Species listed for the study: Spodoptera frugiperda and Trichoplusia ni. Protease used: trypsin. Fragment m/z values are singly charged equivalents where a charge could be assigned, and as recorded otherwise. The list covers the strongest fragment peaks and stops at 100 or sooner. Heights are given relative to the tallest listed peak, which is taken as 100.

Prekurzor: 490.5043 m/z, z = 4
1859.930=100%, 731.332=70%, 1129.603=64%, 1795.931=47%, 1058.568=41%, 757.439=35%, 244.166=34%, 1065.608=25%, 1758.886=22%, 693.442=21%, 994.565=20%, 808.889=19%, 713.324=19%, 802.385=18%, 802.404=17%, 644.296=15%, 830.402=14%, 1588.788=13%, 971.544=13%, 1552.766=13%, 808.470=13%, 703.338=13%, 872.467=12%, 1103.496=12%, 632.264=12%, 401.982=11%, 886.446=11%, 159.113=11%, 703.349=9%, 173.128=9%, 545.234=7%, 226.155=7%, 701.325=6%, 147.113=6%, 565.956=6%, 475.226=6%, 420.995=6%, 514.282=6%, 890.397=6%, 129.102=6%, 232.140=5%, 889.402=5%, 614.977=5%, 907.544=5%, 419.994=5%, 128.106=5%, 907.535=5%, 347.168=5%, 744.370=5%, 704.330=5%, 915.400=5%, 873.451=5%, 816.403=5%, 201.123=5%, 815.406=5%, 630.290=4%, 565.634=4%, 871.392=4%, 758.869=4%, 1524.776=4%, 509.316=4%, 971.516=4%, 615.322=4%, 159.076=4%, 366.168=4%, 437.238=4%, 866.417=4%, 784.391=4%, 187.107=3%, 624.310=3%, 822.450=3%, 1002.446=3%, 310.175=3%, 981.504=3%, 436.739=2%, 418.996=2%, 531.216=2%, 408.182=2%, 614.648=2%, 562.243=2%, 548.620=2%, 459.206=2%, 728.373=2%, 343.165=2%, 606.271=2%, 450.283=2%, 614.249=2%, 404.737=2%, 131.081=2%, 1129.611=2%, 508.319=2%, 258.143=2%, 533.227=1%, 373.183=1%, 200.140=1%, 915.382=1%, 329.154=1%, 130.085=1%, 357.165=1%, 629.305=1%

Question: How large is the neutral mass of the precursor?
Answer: M = (m/z − 1.00728) × 4 = 1957.988 Da.

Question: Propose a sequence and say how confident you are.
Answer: VTDRGDSVASVDM[+15.9949]RPLPK [almost certain, 99%]

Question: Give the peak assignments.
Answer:
  1859.930 y17
  731.332 b7
  1129.603 y10
  1795.931 y17-CH4SO
  1058.568 y9
  757.439 y6
  244.166 y2
  1065.608 y10-CH4SO
  1758.886 y16
  693.442 y6-CH4SO
  994.565 y9-CH4SO
  713.324 b7-H2O
  802.404 a8
  644.296 b6
  830.402 b8
  971.544 y8
  808.470 y7-CH4SO
  703.338 a7
  872.467 y7
  159.113 int(SV-CO)
  173.128 a2
  226.155 y2-H2O
  147.113 y1
  514.282 int(M[+15.9949]RPL)
  129.102 y1-H2O
  907.535 y8-CH4SO
  744.370 y14++
  201.123 b2
  159.076 int(AS)
  366.168 b7++
  187.107 int(SV)
  436.739 y7++
  548.620 y15+++
  404.737 y7-CH4SO++
  131.081 int(AS-CO)
  258.143 int(SVA)
  373.183 int(TDR)
  130.085 y1-NH3
  357.165 b7-H2O++

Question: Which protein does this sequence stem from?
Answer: non-specific serine/threonine protein kinase (LOC113492740, A0A7E5VD04, Trichoplusia ni), residues 20 to 37.

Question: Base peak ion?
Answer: The peak at m/z 1859.930 belongs to y17, i.e. the last 17 residues (TDRGDSVASVDMRPLPK), charge 1+.

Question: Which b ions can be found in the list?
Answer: b2, b6, b7 and b8.

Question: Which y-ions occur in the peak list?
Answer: y1, y2, y6, y7, y8, y9, y10, y14, y15, y16 and y17.